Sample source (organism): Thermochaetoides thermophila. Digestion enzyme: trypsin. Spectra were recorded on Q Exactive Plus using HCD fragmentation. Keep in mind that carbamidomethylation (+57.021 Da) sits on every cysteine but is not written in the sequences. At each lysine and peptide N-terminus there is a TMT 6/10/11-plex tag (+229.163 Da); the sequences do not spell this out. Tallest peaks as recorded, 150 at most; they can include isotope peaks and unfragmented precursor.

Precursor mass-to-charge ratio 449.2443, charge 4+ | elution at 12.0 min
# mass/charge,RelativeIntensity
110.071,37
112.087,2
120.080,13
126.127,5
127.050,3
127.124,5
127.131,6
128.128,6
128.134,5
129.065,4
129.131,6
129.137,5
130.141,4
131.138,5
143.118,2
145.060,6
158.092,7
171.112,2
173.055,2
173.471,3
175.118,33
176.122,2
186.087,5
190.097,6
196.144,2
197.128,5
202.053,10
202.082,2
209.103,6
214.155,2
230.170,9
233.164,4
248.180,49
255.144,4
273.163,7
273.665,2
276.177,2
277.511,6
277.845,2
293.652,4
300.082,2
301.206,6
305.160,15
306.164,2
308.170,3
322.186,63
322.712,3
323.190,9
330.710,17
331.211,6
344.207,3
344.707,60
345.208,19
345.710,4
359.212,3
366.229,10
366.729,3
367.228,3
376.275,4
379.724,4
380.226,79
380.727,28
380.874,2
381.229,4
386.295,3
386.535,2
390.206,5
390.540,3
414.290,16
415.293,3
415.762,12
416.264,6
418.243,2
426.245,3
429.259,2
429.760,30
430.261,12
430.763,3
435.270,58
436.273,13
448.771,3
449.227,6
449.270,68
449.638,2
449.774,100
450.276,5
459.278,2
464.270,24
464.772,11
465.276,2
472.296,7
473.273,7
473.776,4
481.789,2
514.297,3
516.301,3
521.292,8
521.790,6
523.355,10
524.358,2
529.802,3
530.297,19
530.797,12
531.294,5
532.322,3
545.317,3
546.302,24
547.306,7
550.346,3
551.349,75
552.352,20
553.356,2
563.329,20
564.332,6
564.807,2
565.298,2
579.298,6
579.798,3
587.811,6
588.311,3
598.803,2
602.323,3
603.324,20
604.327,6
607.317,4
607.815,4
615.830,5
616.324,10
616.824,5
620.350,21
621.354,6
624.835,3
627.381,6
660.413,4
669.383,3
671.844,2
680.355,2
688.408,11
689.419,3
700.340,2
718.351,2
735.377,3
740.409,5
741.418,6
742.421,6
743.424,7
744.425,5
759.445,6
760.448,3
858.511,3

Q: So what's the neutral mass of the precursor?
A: The expression (m/z − 1.00728) × 4 evaluates to 1792.948 Da.

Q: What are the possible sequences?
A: ALHHAVSNN[Deamidated]GQIFR (prob. 0.99)

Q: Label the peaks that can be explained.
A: b5++ 380.226 | b3+ 551.349 | y2+ 322.186 | b4++ 344.707 | y3+ 435.270 | imm. H 110.071 | y1+ 175.118 | b6++ 429.760 | b5++ 13C 380.727 | y4-NH3+ 546.302 | b7-H2O++ 464.270 | y5+ 620.350 | y5-NH3+ 603.324 | y4+ 563.329 | b3+ 13C 552.352 | b4++ 13C 345.208 | b8++ 530.297 | b2+ 414.290 | y2-NH3+ 305.160 | y3+ 13C 436.273 | imm. F 120.080 | b8++ 13C 530.797 | b6++ 13C 430.261 | b7-H2O++ 13C 464.772 | b4+ 688.408 | a3+ 523.355 | b10++ 616.324 | y2+ 13C 323.190 | whole tag 230.170 | b8-H2O++ 521.292 | b7++ 473.273 | y1-NH3+ 158.092 | y4-NH3+ 13C 547.306 | internal N[Deamidated]G-CO 145.060 | y5+ 13C 621.354 | b8-H2O++ 13C 521.790 | b1+ 301.206 | internal HA 209.103 | y4+ 13C 564.332 | b9++ 587.811 | b5+ 759.445 | reporter ion 127.131 | y5-NH3+ 13C 604.327 | reporter ion 129.131 | reporter ion 128.128 | b9-NH3++ 579.298 | reporter ion 127.124 | reporter ion 128.134 | reporter ion 126.127 | b10++ 13C 616.824 | b8++ 13C2 531.294 | internal GQ 186.087 | reporter ion 131.138 | reporter ion 129.137 | b5++ 13C2 381.229 | b7++ 13C 473.776 | b10-H2O++ 13C 607.815 | reporter ion 130.141 | b4++ 13C2 345.710 | b10-H2O++ 607.317 | a4+ 660.413 | y6+ 735.377 | b2+ 13C 415.293 | b6+ 858.511 | b6++ 13C2 430.763 | b9++ 13C 588.311 | a2+ 386.295 | b5+ 13C 760.448 | y4-H2O+ 545.317 | b9-NH3++ 13C 579.798 | internal HAV 308.170 | a3+ 13C 524.358 | internal AV-CO 143.118 | y3-NH3+ 418.243 | b3+ 13C2 553.356 | internal N[Deamidated]G 173.055 | internal SN 202.082 | imm. R-NH3 112.087 | b7-H2O++ 13C2 465.276 | y2-NH3+ 13C 306.164 | b3++ 276.177 | b11-NH3++ 671.844 | b11++ 680.355 | y6-NH3+ 718.351 | internal AV 171.112 | y1+ 13C 176.122

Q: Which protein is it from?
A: Putative SCP160 protein (CTHT_0044100, G0S906, Chaetomium thermophilum), residues 1093 to 1106.